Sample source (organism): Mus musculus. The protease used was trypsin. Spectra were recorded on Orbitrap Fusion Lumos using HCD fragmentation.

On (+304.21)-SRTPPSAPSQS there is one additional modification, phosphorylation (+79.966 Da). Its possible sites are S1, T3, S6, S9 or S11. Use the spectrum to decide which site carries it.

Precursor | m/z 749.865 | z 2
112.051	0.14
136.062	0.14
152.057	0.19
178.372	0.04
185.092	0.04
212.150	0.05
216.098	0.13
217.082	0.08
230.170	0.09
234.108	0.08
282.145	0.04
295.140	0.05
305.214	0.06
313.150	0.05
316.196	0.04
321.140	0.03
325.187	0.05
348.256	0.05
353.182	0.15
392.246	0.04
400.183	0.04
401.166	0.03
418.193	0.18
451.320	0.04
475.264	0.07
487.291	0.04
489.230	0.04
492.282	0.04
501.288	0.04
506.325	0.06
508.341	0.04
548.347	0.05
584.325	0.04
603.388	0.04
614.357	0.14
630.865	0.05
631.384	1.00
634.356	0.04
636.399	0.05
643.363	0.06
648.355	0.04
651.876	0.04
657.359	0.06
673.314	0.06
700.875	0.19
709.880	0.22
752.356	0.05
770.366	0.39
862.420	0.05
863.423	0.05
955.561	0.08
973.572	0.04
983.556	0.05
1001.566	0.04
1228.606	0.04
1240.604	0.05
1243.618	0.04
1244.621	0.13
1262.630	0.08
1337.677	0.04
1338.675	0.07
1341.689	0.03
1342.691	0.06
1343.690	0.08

The site is T3: (+304.21)-SRT(+79.97)PPSAPSQS. The site that agrees with b1+ at 392.246 and b2+ at 548.347 is T3 and not S1. The modification must be on T3, not on S6, to fit y7+ at 673.314 and y8+ at 770.366. The modification must be on T3, not on S9, to fit y4+ at 418.193, y7+ at 673.314 and y8+ at 770.366.

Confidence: 95%
Marked peaks: 185.09: PS internal, 216.10: y2-H2O+, 217.08: y2-NH3+, 234.11: y2+, 282.15: PPS internal, 295.14: PSQ-H2O internal, 305.21: cleaved tag, 313.15: PSQ internal, 321.14: y3+, 353.18: PPSA internal, 392.25: b1+, 400.18: y4-H2O+, 401.17: y4-NH3+, 418.19: y4+, 489.23: y5+, 492.28: b7-H3PO4++, 548.35: b2+, 584.33: b9-H3PO4++, 631.38: b3-H3PO4+, 648.36: b10-H3PO4++, 673.31: y7+, 700.88: p-H3PO4++, 752.36: y8-H2O+, 770.37: y8+, 983.56: b7-H3PO4+